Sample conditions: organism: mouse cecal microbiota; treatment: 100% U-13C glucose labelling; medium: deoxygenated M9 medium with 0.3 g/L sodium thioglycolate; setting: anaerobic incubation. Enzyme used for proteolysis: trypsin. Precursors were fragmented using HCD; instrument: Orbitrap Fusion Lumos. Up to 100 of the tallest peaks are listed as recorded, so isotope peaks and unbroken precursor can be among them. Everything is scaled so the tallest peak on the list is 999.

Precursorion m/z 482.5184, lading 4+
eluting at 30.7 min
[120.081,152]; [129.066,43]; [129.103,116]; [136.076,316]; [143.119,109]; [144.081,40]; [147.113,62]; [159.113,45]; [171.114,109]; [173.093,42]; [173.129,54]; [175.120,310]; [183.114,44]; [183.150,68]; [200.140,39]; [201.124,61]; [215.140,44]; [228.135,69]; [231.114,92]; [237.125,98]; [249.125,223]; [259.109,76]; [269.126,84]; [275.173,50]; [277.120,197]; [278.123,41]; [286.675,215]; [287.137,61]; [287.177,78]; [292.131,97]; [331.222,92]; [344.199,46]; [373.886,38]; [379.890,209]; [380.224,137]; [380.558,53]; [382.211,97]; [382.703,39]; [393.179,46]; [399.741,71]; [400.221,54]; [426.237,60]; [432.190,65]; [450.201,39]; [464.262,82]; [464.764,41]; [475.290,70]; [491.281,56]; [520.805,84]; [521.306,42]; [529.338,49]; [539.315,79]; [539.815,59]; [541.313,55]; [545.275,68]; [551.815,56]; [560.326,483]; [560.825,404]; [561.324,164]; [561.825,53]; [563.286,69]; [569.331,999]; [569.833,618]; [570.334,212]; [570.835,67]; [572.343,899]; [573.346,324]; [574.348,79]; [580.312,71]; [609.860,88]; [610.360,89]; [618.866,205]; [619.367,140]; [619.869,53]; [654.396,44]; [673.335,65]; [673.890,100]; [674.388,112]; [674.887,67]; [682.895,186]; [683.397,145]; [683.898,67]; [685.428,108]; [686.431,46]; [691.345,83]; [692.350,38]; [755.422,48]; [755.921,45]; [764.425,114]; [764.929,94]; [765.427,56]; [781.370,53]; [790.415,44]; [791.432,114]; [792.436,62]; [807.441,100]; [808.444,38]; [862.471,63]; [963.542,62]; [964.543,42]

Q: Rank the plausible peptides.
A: IGGATYQVPIEVRPDRR [very high]

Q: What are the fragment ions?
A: 129.066 (int(GA)), 136.076 (imm Y), 143.119 (a2), 171.114 (b2), 173.093 (int(AT)), 175.120 (y1), 200.140 (a3), 228.135 (b3), 287.137 (int(GGAT)), 292.131 (int(YQ)), 331.222 (y2), 379.890 (y9(3+)), 380.224 (y9(3+) M+1), 380.558 (y9(3+) M+2), 382.211 (b5-H2O), 393.179 (int(TYQ)), 399.741 (y6(2+)), 400.221 (b5), 464.262 (y7(2+)), 464.764 (y7(2+) M+1), 520.805 (y8(2+)), 521.306 (y8(2+) M+1), 545.275 (b6-H2O), 560.326 (y9-H2O(2+)), 560.825 (y9-H2O(2+) M+1), 561.324 (y9-H2O(2+) M+2), 561.825 (y9-H2O(2+) M+3), 563.286 (b6), 569.331 (y9(2+)), 569.833 (y9(2+) M+1), 570.334 (y9(2+) M+2), 570.835 (y9(2+) M+3), 609.860 (y10-H2O(2+)), 610.360 (y10-H2O(2+) M+1), 618.866 (y10(2+)), 619.367 (y10(2+) M+1), 619.869 (y10(2+) M+2), 673.335 (b7-H2O), 673.890 (y11-H2O(2+)), 674.388 (y11-NH3(2+)), 674.887 (y11-NH3(2+) M+1), 682.895 (y11(2+)), 683.397 (y11(2+) M+1), 683.898 (y11(2+) M+2), 691.345 (b7), 692.350 (b7 M+1), 755.422 (y12-H2O(2+)), 755.921 (y12-H2O(2+) M+1), 764.425 (y12(2+)), 764.929 (y12(2+) M+1), 765.427 (y12(2+) M+2), 790.415 (b8)

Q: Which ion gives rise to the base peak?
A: m/z 569.331, ion y9(2+), the last 9 residues (PIEVRPDRR), charge 2+.

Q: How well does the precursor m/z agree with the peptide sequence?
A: The m/z calculates to 482.5182, so the error is +0.5 ppm.

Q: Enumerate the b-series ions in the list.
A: b2, b3, b5, b6, b7 and b8.